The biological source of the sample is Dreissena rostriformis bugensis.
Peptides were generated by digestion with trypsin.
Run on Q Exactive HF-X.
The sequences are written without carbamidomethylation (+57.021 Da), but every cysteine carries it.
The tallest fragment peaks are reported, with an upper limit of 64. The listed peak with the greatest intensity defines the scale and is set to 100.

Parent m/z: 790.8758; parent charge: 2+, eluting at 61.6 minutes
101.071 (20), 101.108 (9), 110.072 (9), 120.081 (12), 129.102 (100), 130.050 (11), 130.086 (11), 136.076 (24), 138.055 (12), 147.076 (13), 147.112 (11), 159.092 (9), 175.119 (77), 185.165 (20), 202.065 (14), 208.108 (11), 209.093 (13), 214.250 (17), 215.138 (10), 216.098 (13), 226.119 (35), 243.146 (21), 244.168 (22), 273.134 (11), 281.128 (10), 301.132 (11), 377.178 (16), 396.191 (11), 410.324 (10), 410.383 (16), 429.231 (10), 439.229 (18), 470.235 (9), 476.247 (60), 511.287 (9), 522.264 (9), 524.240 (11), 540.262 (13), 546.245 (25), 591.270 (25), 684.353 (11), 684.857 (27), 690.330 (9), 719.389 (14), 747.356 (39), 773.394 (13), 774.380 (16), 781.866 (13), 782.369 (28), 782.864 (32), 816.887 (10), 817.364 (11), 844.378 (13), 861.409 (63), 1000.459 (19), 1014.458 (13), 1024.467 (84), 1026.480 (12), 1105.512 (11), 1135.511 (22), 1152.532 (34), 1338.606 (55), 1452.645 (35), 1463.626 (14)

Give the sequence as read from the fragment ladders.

The neutral mass of the precursor (m/z 790.8758, 2+) is 1579.737 Da.

Take water plus a proton (19.018) as the start and read the y series from the C-terminus:
y1 175.119: +156.101 = R
y3 377.178: +202.059 = maybe A + M, or D + S; order not shown
y4 476.247: +99.069 = V
y5 591.270: +115.023 = D
y6 690.330: +99.060 = V
y7 747.356: +57.026 = G
y8 861.409: +114.053 = N
y9 1024.467: +163.058 = Y
y10 1152.532: +128.065 = Q
y11 1338.606: +186.074 = W
y12 1452.645: +114.039 = N
Step from the final y ion to the whole peptide (MH+): 128.10 = K

b series, read from the N-terminus, beginning at a proton (1.007):
b2 243.146: +242.139 = maybe E + L/I, or K + N; order not shown
b3 429.231: +186.085 = W
b(n) 1105.512: +676.281 = an unresolved gap

The steps fix KNWQYNGVDV[202.059 Da]R, where a mass stands for residues that they leave open.

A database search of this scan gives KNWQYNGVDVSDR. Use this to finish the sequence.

The gap of 202.059 is SD, calculated 202.059.
The peptide's calculated mass is 1579.738 Da.

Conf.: 99%
Identified fragments:
y9: 1024.467
y1: 175.119
y8: 861.409
y4: 476.247
y11: 1338.606
y7: 747.356
y12: 1452.645
b2-NH3: 226.119
y10: 1152.532
prec-NH3^2+ 13C: 782.864
prec-NH3^2+: 782.369
y5: 591.270
imm. Y: 136.076
y10-NH3: 1135.511
b2: 243.146
imm. Q: 101.071
y3: 377.178
prec-H2O^2+: 781.866
y8-NH3: 844.378
b4-NH3: 540.262
internal-NW: 301.132
b9: 1105.512
internal-NW-CO: 273.134
b6-NH3: 817.364
b3: 429.231
imm. W: 159.092
y6: 690.330
a1: 101.108